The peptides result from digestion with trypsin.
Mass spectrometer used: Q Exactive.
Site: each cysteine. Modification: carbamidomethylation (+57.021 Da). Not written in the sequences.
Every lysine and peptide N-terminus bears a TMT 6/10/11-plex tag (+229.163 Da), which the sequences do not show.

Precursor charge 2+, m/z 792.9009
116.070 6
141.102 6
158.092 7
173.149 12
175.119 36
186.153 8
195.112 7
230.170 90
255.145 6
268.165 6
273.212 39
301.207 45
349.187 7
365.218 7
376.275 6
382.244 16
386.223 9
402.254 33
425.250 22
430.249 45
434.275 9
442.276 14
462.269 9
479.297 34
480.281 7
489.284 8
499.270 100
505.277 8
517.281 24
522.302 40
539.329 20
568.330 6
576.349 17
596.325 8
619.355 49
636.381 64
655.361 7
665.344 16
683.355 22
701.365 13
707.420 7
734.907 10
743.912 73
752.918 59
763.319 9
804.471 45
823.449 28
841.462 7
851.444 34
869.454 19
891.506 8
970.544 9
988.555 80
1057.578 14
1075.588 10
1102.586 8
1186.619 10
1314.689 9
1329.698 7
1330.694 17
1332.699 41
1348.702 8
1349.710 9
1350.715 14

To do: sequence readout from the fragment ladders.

Precursor: m/z 792.9009; charge: 2+; neutral mass: 1583.787 Da.

y ladder (C-terminus first), start = water + proton (19.018):
y1 175.119: +156.101 = R
y ion 442.276: +267.157 = an unread stretch
y ion 539.329: +97.053 = P
y ion 636.381: +97.052 = P
y ion 707.420: +71.039 = A
y ion 804.471: +97.051 = P
y ion 891.506: +87.035 = S
y ion 988.555: +97.049 = P
Remainder from the last y ion to MH+: 596.24 = an unread stretch

The b-ion series, read from the N-terminus, with a start of 1.007 (one proton):
b1 301.207: +300.200 = A with the terminal +229.16
b2 430.249: +129.042 = E

Given the precursor mass, the b ion at 430.249 and the y ion at 988.555 break bonds that are 167.00 apart: S(+79.97)

These singly charged ions give only part of the sequence: AES[+79.9663]PSPAPP[267.157]R.

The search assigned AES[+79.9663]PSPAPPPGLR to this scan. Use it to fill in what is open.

- PGL: calculated 267.158, observed 267.157
The whole peptide comes to 1583.791 Da, against 1583.787 measured.

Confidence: 95%
What each peak is: 175.119 is y1 +R, 442.276 is y4 +PGL, 539.329 is y5 +P, 636.381 is y6 +P, 707.420 is y7 +A, 804.471 is y8 +P, 891.506 is y9 +S, 988.555 is y10 +P, 301.207 is b1 +A, 430.249 is b2 +E, 158.092 is y1-NH3, 425.250 is y4-NH3, 522.302 is y5-NH3, 619.355 is y6-NH3, 970.544 is y10-H2O, 1057.578 is y11-H3PO4, 1186.619 is y12-H3PO4, 499.270 is b3-H3PO4, 596.325 is b4-H3PO4, 683.355 is b5-H3PO4, 763.319 is b5-H2O, 851.444 is b7-H3PO4, 273.212 is a1, 402.254 is a2, 743.912 is precursor-H3PO4^2+, 195.112 is internal PP, 268.165 is internal PGL, 349.187 is internal PPPG, 365.218 is internal PPGL, 462.269 is internal PPPGL, 230.170 is intact tag